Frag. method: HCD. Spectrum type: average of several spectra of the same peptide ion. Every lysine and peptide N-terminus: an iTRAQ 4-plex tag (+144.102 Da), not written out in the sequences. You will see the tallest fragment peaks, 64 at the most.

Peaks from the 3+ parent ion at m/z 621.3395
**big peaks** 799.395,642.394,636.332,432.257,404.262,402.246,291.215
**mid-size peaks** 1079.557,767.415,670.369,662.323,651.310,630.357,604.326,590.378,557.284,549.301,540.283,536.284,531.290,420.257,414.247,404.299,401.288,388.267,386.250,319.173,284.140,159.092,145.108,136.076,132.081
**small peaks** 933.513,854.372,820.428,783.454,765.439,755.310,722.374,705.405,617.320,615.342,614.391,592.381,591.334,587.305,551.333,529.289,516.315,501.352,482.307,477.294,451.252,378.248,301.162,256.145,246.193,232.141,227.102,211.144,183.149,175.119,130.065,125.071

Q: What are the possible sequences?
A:
* EPWLLPSQHNDIIR 99%

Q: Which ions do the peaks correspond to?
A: 557.284 b3 | 630.357 y5 | 670.369 b4 | 145.108 intact tag | 540.283 y9(2+) | 159.092 imm(W) | 401.288 y3 | 767.415 y6 | 1079.557 y9 | 765.439 b5-H2O | 529.289 a3 | 783.454 b5 | 175.119 y1 | 615.342 precursor-H2O(3+) | 516.315 y4

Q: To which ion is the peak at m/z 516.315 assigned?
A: The peak at m/z 516.315 is y4: the last 4 residues (DIIR), charge 1+.